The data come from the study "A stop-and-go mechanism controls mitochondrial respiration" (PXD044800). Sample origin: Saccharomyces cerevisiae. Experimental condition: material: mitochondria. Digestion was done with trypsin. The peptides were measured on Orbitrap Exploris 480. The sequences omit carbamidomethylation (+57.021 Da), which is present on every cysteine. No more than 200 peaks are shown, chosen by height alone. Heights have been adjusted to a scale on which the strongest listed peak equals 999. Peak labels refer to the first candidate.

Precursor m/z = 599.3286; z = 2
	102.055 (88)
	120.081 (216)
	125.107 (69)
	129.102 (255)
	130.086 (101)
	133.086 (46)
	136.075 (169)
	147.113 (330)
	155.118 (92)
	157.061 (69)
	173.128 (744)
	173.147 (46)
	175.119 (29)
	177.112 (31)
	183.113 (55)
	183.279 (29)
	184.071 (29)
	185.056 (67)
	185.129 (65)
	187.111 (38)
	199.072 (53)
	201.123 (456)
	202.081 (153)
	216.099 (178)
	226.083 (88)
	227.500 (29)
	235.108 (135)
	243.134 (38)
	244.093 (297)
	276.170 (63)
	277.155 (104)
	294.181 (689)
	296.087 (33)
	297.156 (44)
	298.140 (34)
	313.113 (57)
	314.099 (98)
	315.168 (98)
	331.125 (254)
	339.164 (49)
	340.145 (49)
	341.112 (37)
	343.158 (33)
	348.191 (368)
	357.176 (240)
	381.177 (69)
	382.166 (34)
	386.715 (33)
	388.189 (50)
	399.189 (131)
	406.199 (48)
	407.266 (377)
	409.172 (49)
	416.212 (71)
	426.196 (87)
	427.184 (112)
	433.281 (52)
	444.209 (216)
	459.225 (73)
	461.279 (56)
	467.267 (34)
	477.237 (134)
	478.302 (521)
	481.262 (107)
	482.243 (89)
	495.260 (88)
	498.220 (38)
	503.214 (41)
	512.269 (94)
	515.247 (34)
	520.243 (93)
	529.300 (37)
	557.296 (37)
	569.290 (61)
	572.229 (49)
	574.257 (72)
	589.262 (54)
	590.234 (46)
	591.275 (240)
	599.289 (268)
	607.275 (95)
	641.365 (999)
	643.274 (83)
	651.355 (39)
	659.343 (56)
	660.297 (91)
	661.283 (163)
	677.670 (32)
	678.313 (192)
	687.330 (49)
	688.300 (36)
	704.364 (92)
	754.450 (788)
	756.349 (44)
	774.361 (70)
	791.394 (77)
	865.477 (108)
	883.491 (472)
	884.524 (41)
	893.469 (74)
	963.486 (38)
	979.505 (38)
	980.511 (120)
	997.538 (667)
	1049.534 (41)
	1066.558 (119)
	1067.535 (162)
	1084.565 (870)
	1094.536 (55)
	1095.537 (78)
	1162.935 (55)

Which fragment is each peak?
ion	m/z
y1 +K	147.11
y2 +F	294.18
y3 +I	407.27
y4 +A	478.30
y5 +Y	641.37
y6 +L	754.45
y7 +E	883.49
y8 +N	997.54
y9 +S	1084.57
b2 +LS	201.12
b3 +N	315.17
b4 +E	444.21
b5 +L	557.30
b7 +YA	791.39
y1-18	129.10
y1-17	130.09
y2-18	276.17
y2-17	277.16
y4-17	461.28
y7-18	865.48
y8-17	980.51
y9-18	1066.56
y9-17	1067.54
b2-18	183.11
b3-18	297.16
b3-17	298.14
b4-18	426.20
b4-17	427.18
b7-17	774.36
a2	173.13
a4	416.21
a5	529.30
SN-18 internal	184.07
AI internal	185.13
SN internal	202.08
NE-28 internal	216.10
NE-18 internal	226.08
YA internal	235.11
EL internal	243.13
NE internal	244.09
SNE-18 internal	313.11
SNE internal	331.13
NEL-18 internal	339.16
LYA internal	348.19
NEL internal	357.18
ELY-18 internal	388.19
ELY internal	406.20
ELYA internal	477.24
YAIF internal	495.26
NELY internal	520.24
E immonium	102.06
F immonium	120.08
Y immonium	136.08

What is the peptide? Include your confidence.
1. LSNELYAIFK [confident]